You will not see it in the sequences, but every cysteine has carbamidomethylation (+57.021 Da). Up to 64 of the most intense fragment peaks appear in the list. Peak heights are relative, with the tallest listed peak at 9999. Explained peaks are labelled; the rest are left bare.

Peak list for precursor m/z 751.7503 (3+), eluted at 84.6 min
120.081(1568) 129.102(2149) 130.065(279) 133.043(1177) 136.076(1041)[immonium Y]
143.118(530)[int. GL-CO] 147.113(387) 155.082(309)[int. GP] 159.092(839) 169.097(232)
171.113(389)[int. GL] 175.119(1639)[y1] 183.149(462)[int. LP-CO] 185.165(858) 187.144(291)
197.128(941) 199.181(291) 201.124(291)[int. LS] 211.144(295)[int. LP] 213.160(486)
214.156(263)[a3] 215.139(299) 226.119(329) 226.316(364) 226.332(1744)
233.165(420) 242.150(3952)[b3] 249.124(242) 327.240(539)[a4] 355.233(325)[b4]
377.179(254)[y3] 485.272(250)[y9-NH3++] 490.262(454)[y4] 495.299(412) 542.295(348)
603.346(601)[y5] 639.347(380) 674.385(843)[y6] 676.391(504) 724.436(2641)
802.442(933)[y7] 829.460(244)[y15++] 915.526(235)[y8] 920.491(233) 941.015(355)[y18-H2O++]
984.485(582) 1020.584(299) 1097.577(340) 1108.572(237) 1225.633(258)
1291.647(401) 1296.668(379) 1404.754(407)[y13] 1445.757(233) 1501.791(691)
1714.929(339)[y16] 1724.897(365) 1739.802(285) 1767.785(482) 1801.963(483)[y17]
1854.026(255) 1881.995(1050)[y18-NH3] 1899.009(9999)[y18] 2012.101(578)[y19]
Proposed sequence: AGLLPSGPRPGYTAIQALLSDR (firm)
Mods: none
Molecular formula: C100H165N29O30
Monoisotopic mass: 2252.2277 Da
Explained intensity: 55%
Bonds covered: 13 of 21
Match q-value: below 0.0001
Protein match: NADPH:adrenodoxin oxidoreductase, mitochondrial (Fdxr, P56522)
Taxon: Rattus norvegicus
Observed mass: 2252.229 Da
Residues whose order the peaks leave open: A1-L3, P8-R9, P10-A14, S20-D21

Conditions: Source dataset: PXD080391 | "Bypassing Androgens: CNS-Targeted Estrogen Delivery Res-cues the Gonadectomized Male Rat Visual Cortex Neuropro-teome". organism=Rattus norvegicus. Conditions of this sample: strain: Brown Norway; material: visual cortex; treatment: orchiectomy. Proteins were proteolysed with trypsin. The measurements were made on Orbitrap Exploris 480.